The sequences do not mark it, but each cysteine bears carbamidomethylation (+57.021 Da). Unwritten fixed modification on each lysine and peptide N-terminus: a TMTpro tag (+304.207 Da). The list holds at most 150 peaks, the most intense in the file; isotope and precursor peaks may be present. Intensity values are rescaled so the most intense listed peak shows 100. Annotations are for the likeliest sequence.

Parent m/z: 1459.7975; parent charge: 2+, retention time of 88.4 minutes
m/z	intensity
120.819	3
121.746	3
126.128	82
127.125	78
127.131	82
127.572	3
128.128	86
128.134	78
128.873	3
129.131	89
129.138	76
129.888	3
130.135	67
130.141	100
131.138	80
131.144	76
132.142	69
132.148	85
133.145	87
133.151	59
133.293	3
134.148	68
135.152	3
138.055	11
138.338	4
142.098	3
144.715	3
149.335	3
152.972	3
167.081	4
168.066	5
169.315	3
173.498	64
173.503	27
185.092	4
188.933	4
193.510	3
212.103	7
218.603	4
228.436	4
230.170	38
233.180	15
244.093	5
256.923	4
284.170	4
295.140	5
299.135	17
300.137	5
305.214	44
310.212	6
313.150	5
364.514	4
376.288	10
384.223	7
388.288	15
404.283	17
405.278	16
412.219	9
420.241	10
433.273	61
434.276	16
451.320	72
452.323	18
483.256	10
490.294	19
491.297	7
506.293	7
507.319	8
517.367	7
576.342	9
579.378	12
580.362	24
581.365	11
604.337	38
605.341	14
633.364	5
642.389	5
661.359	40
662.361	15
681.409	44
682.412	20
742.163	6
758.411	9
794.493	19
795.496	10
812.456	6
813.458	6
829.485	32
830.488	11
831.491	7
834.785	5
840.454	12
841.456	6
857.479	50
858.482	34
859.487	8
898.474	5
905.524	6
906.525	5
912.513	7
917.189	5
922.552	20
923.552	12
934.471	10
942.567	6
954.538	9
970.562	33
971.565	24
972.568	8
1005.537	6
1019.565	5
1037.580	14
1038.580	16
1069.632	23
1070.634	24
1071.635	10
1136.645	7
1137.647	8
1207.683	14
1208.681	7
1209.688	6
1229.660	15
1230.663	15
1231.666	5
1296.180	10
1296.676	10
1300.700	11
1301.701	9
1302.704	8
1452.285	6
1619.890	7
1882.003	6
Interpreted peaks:
| m/z | ion |
|---|---|
| 451.32 | y1 +K |
| 580.36 | y2 +E |
| 681.41 | y3 +T |
| 794.49 | y4 +L |
| 922.55 | y5 +Q |
| 1037.58 | y6 +D |
| 1136.65 | y7 +V |
| 1207.68 | y8 +A |
| 433.27 | b1 +Q |
| 490.29 | b2 +G |
| 604.34 | b3 +N |
| 661.36 | b4 +G |
| 758.41 | b5 +P |
| 857.48 | b6 +V |
| 970.56 | b7 +L |
| 1069.63 | b8 +V |
| 1229.66 | b9 +C |
| 1300.70 | b10 +A |
| 1882.00 | b16 |
| 905.52 | y5-NH3 |
| 1019.57 | y6-H2O |
| 840.45 | b6-NH3 |
| 405.28 | a1 |
| 576.34 | a3 |
| 633.36 | a4 |
| 829.49 | a6 |
| 942.57 | a7 |
| 167.08 | internal-PS-H2O |
| 185.09 | internal-PS |
| 244.09 | internal-DQ |
| 299.14 | internal-PSN |
| 310.21 | internal-PVL |
| 412.22 | internal-PSNI |
| 483.26 | internal-PSNIA |
| 305.21 | whole tag |
| 126.13 | reporter ion |
| 127.13 | reporter ion |
| 127.13 | reporter ion |
| 128.13 | reporter ion |
| 128.13 | reporter ion |
| 129.13 | reporter ion |
| 129.14 | reporter ion |
| 130.14 | reporter ion |
| 130.14 | reporter ion |
| 131.14 | reporter ion |
| 131.14 | reporter ion |
| 132.14 | reporter ion |
| 132.15 | reporter ion |
| 133.15 | reporter ion |
| 133.15 | reporter ion |
| 134.15 | reporter ion |
| 135.15 | reporter ion |
| 300.14 | internal-PSN isotope |
| 434.28 | b1 isotope |
| 452.32 | y1 isotope |
| 491.30 | b2 isotope |
| 581.37 | y2 isotope |
| 605.34 | b3 isotope |
| 662.36 | b4 isotope |
| 682.41 | y3 isotope |
| 795.50 | y4 isotope |
| 830.49 | a6 isotope |
| 831.49 | a6 2nd isotope |
| 841.46 | b6-NH3 isotope |
| 858.48 | b6 isotope |
| 859.49 | b6 2nd isotope |
| 906.53 | y5-NH3 isotope |
| 923.55 | y5 isotope |
| 971.57 | b7 isotope |
| 972.57 | b7 2nd isotope |
| 1038.58 | y6 isotope |
| 1070.63 | b8 isotope |
| 1071.64 | b8 2nd isotope |
| 1137.65 | y7 isotope |
| 1208.68 | y8 isotope |
| 1209.69 | y8 2nd isotope |
| 1230.66 | b9 isotope |
| 1231.67 | b9 2nd isotope |
| 1301.70 | b10 isotope |
| 1302.70 | b10 2nd isotope |
Shortlist:
1. QGNGPVLVCAPSNIAVDQLTEK (firm)
Molecular formula: C114[13C]14H214N30[15N]4O40S
Calculated mass: 2917.5828 Da
From protein: Regulator of nonsense transcripts 1 (Upf1, A0A0U1RS25)
Location: 518-539
Organism: Rattus norvegicus
Measured neutral mass: 2917.580 Da

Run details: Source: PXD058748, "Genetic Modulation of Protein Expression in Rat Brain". The sample was sourced from Rattus norvegicus. Recorded for this sample: material: whole brain. Proteins were digested with trypsin. Instrument: Orbitrap Fusion, HCD.